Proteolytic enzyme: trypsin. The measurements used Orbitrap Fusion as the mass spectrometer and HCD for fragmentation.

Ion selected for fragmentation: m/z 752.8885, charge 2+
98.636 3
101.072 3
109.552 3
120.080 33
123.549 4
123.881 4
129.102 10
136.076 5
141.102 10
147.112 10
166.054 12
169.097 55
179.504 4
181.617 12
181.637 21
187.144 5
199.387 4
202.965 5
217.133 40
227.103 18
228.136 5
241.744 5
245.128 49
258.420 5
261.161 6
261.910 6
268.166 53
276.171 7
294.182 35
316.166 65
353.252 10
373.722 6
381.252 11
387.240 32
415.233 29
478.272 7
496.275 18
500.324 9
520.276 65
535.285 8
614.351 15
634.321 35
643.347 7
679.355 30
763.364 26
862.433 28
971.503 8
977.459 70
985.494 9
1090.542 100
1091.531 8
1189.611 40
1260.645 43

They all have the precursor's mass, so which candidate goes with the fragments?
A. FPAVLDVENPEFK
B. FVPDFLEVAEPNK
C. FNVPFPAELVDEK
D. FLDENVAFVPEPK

It is A, FPAVLDVENPEFK. The b and y ion matches total 16 for A, 3 for B, 2 for C and 3 for D.

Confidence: very high, 99%
Peaks accounted for:
immonium F: 120.080
y1-H2O: 129.102
internal PA-CO: 141.102
y1: 147.112
internal PA: 169.097
a2: 217.133
internal PE: 227.103
b2: 245.128
internal PAV: 268.166
y2-H2O: 276.171
y2: 294.182
b3: 316.166
internal PAVL: 381.252
a4: 387.240
b4: 415.233
internal PAVLD: 496.275
y4: 520.276
y5: 634.321
b6: 643.347
y12^2: 679.355
y6: 763.364
y7: 862.433
y8: 977.459
b9: 985.494
y9: 1090.542
y10: 1189.611
y11: 1260.645